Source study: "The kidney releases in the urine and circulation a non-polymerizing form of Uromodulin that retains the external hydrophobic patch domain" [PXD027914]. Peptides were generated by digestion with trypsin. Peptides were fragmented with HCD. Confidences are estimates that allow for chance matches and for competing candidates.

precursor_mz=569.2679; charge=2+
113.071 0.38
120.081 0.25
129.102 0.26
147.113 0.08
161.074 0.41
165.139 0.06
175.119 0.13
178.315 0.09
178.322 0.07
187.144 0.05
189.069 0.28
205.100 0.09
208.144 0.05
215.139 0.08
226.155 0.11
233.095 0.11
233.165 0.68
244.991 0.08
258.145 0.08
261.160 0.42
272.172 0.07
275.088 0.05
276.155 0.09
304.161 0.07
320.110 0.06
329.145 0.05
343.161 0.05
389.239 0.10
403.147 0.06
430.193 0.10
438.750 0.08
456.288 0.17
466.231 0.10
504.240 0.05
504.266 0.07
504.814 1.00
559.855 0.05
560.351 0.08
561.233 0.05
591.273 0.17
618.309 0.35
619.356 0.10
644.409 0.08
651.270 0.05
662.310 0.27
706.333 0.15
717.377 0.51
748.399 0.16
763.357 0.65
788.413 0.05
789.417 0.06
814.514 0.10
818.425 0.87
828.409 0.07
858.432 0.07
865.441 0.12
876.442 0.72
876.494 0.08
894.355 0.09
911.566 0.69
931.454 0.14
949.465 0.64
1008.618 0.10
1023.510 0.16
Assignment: GMMTVNDIEK
Estimated probability: 99%
Molecular formula: C46H80N12O17S2
Calculated monoisotopic mass: 1136.5206 Da
Precursor error: +0.6 ppm
Intensity explained: 34%
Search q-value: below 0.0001
Precursor neutral mass: 1136.521 Da
Stretches of unproven order: G1-M2
Peaks accounted for:
147.113 → y1
276.155 → y2
389.239 → y3
504.266 → y4
618.309 → y5
717.377 → y6
818.425 → y7
949.465 → y8
189.069 → b2
320.110 → b3
129.102 → y1-H2O
258.145 → y2-H2O
931.454 → y8-H2O
466.231 → y8-H2O^2
403.147 → b4-H2O
161.074 → a2
329.145 → internal-VND
343.161 → internal-NDI
430.193 → internal-TVND
Likely interfering peptide: IFLTASAEER, 2+, precursor 568.80. Ions: y1 175.119, b2 261.160, y2 304.161, y4 504.240, y5 591.273, y6 662.310, y7 763.357, y8 876.442, y9 1023.510